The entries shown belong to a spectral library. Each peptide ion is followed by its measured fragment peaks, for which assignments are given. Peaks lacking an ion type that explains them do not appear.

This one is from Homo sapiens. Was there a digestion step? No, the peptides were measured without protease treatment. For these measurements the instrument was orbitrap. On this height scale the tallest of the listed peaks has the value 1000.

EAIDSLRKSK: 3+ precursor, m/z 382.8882
* Peak: 84.045 / 80 <E-18 immonium>
* Peak: 84.082 / 119 <K-17 immonium>
* Peak: 86.097 / 633 <L/I immonium>
* Peak: 129.103 / 195 <y1-18>
* Peak: 130.086 / 22 <y1-17>
* Peak: 147.113 / 36 <y1>
* Peak: 173.093 / 32 <a2>
* Peak: 173.128 / 33 <SL-28 internal>
* Peak: 183.077 / 65 <b2-18>
* Peak: 183.113 / 29 <SL-18 internal>
* Peak: 201.123 / 24 <SL internal>
* Peak: 229.118 / 24 <ID internal>
* Peak: 234.144 / 18 <y2>
* Peak: 700.448 / 152 <y6-18>
* Peak: 718.455 / 314 <y6>
* Peak: 815.473 / 362 <y7-18>
* Peak: 833.483 / 1000 <y7>
* Peak: 928.557 / 116 <y8-18>
* Peak: 946.570 / 359 <y8>
* Peak: 1017.606 / 69 <y9>
Confidence in the match: 0.99

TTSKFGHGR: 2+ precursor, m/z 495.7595
* Peak: 74.061 / 60 <a1>
* Peak: 84.081 / 63 <K-17 immonium>
* Peak: 110.072 / 27 <H immonium>
* Peak: 175.107 / 188 <a2>
* Peak: 185.092 / 108 <b2-18>
* Peak: 195.088 / 23 <GH internal>
* Peak: 198.124 / 54 <SK-18 internal>
* Peak: 203.103 / 116 <b2>
* Peak: 216.135 / 235 <SK internal>
* Peak: 232.141 / 69 <y2>
* Peak: 272.125 / 54 <b3-18>
* Peak: 287.150 / 19 <y5^2>
* Peak: 317.185 / 15 <TSK internal>
* Peak: 342.683 / 23 <y6-17^2>
* Peak: 369.202 / 48 <y3>
* Peak: 426.221 / 387 <y4>
* Peak: 547.286 / 24 <b5-18>
* Peak: 556.265 / 22 <y5-17>
* Peak: 565.299 / 27 <b5>
* Peak: 573.290 / 754 <y5>
* Peak: 701.382 / 348 <y6>
* Peak: 770.408 / 122 <y7-18>
* Peak: 788.418 / 864 <y7>
* Peak: 871.453 / 62 <y8-18>
* Peak: 889.457 / 301 <y8>
* Peak: 990.514 / 1000 <precursor>
Confidence in the match: 0.99